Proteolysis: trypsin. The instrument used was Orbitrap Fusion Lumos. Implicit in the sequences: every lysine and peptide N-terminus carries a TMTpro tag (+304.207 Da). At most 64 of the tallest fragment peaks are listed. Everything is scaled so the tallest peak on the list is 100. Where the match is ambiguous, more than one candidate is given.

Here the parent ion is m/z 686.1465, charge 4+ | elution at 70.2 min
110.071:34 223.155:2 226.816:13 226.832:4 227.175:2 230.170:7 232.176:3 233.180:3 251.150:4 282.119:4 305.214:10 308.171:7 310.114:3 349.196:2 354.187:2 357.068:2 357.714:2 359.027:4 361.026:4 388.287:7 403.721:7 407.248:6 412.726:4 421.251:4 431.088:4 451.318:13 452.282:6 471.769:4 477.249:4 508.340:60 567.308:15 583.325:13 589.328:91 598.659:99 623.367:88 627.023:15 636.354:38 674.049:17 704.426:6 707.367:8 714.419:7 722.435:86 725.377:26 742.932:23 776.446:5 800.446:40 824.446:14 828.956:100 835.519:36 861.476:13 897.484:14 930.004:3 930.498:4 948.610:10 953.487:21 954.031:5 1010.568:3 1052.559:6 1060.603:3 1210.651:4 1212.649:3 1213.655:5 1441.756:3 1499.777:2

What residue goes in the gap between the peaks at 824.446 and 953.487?
Subtraction gives 129.041, which matches the residue mass of glutamate (E) (129.043).

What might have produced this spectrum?
1. FDGTVEVKDGHLIVN[Deamidated]GK | near certain

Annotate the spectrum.
y1 (451.318), y2 (508.340), y3 (623.367), y4 (722.435), y5 (835.519), y6 (948.610), b1 (452.282), b2 (567.308), b4 (725.377), b5 (824.446), b6 (953.487), b7 (1052.559), b8++ (742.932), b9++ (800.446), b10++ (828.956), b11++ (897.484), b11+++ (598.659), b12++ (954.031), b12+++ (636.354), b13++ (1010.568), b13+++ (674.049), y4-H2O (704.426), b4-H2O (707.367), internal-HL-CO (223.155), internal-LI (227.175), internal-HL (251.150), internal-GHL (308.171), internal-DGH (310.114), internal-EVKD (776.446), immonium H (110.071), tag ion (305.214)

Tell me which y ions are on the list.
y1, y2, y3, y4, y5 and y6.

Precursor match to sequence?
With a calculated m/z of 686.1468, the error comes to -0.4 ppm.